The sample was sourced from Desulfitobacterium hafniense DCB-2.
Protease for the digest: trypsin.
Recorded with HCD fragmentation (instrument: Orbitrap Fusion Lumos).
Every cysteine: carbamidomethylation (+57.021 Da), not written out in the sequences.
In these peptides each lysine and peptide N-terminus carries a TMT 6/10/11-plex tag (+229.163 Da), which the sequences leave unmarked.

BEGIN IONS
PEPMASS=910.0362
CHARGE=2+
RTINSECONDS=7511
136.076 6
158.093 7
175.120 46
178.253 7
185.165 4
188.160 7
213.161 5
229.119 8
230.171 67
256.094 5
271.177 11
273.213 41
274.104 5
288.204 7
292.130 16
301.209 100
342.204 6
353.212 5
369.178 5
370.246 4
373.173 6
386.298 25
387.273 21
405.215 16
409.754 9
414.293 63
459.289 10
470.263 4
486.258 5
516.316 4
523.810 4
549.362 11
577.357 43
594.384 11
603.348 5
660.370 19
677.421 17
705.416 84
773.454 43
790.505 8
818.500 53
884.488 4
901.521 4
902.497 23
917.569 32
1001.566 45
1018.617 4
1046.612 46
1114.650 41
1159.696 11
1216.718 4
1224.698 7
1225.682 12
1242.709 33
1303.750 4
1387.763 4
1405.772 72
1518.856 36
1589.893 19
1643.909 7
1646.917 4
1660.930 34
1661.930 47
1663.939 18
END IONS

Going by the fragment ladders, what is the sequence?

From precursor m/z 910.0362 and charge 2+, the neutral mass comes to 1818.058 Da.

Beginning at water plus a proton (19.018), read the y ions from the C-terminus:
y1 175.120: +156.102 = R
y2 288.204: +113.084 = L/I
y3 387.273: +99.069 = V
y4 516.316: +129.043 = E
y5 603.348: +87.032 = S
y6 660.370: +57.022 = G
y7 773.454: +113.084 = L/I
y8 902.497: +129.043 = E
y9 1001.566: +99.069 = V
y10 1114.650: +113.084 = L/I
y11 1242.709: +128.059 = Q
y12 1405.772: +163.063 = Y
y13 1518.856: +113.084 = L/I
Delta (MH+ - last y): 300.21 = A with the terminal +229.16

From a start of one proton (1.007), the b ions read from the N-terminal end:
b1 301.209: +300.202 = A with the terminal +229.16
b2 414.293: +113.084 = L/I
b3 577.357: +163.064 = Y
b4 705.416: +128.059 = Q
b5 818.500: +113.084 = L/I
b6 917.569: +99.069 = V
b7 1046.612: +129.043 = E
b8 1159.696: +113.084 = L/I
b9 1216.718: +57.022 = G
b10 1303.750: +87.032 = S

Spectrum assigned to AIYQIVEIGSEVLR (calc. 1818.045 Da). These steps cannot tell L from I.

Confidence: almost certain
Interpreted peaks: immonium Y = 136.076, y1-NH3 = 158.093, y1 = 175.120, internal IV-CO = 185.165, internal IV = 213.161, internal VE = 229.119, cleaved tag = 230.171, internal GSE-H2O = 256.094, y2-NH3 = 271.177, a1 = 273.213, internal GSE = 274.104, y2 = 288.204, internal YQ = 292.130, b1 = 301.209, internal IVE = 342.204, y3-NH3 = 370.246, internal GSEV = 373.173, a2 = 386.298, y3 = 387.273, internal IYQ = 405.215, b2 = 414.293, internal QIVE = 470.263, y4 = 516.316, a3 = 549.362, b3 = 577.357, y5 = 603.348, y6 = 660.370, a4 = 677.421, b4 = 705.416, y7 = 773.454, a5 = 790.505, b5 = 818.500, y8-H2O = 884.488, precursor-NH3^2 = 901.521, y8 = 902.497, b6 = 917.569, y9 = 1001.566, a7 = 1018.617, b7 = 1046.612, y10 = 1114.650, b8 = 1159.696, b9 = 1216.718, y11-H2O = 1224.698, y11-NH3 = 1225.682, y11 = 1242.709, b10 = 1303.750, y12-H2O = 1387.763, y12 = 1405.772, y13 = 1518.856